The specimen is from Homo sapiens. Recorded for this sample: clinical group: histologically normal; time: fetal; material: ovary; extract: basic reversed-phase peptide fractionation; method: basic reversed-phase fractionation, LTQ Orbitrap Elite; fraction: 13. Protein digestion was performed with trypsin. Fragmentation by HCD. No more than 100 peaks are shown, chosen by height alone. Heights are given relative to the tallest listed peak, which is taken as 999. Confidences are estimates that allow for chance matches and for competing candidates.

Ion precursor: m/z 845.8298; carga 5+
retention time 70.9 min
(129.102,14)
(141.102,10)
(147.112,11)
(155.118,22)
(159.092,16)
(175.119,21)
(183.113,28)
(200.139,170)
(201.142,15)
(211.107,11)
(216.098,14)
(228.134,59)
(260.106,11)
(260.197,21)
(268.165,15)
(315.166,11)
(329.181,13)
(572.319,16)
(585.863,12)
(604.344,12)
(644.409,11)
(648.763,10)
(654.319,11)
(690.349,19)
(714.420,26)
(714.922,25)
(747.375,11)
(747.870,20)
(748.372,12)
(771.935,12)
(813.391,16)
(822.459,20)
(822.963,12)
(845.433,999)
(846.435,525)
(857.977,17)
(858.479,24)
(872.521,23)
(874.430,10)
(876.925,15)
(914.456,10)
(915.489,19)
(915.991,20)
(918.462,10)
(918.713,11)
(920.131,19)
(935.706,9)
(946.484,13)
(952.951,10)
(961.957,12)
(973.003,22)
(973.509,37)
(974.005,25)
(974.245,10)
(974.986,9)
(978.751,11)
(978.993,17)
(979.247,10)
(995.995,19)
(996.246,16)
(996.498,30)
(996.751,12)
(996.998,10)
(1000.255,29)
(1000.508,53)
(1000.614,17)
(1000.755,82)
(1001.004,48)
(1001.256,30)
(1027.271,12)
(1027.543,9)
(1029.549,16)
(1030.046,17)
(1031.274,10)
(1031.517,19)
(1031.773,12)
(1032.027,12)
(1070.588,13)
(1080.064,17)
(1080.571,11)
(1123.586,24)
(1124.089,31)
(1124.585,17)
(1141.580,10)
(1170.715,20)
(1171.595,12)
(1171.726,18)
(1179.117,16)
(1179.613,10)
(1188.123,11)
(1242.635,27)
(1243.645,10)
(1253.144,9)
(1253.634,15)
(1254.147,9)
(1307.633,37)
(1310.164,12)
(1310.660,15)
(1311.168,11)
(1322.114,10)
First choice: NLSQILSDREEIAHNMQSTLDDATDAWGIKVERVEIK
Reliability: 0.99
Runners-up: none
PTMs: none | Calculated mass: 4224.1121 Da | Taxon: Homo sapiens
Explained peaks:
y1-H2O	129.10
y1	147.11
immonium W	159.09
a2	200.14
a2 M+1	201.14
b2-NH3	211.11
b2	228.13
y2	260.20
b3	315.17
int(LSQ)	329.18
y15 3+	572.32
y10 2+	585.86
y5	644.41
y12 2+	714.42
y12 2+ M+1	714.92
y13 2+	771.94
y14 2+	822.46
y14 2+ M+1	822.96
y15 2+	857.98
y15 2+ M+1	858.48
y7	872.52
y16 2+	915.49
y16 2+ M+1	915.99
y17 2+	973.00
y17 2+ M+1	973.51
y17 2+ M+2	974.01
y8	1000.61
b9	1027.54
y18 2+	1029.55
y18 2+ M+1	1030.05
y19 2+	1080.06
y19 2+ M+1	1080.57
y20 2+	1123.59
y20 2+ M+1	1124.09
y20 2+ M+2	1124.59
y10	1170.72
y10 M+1	1171.73
y22 2+	1253.14
y23 2+	1310.16
y23 2+ M+1	1310.66
y23 2+ M+2	1311.17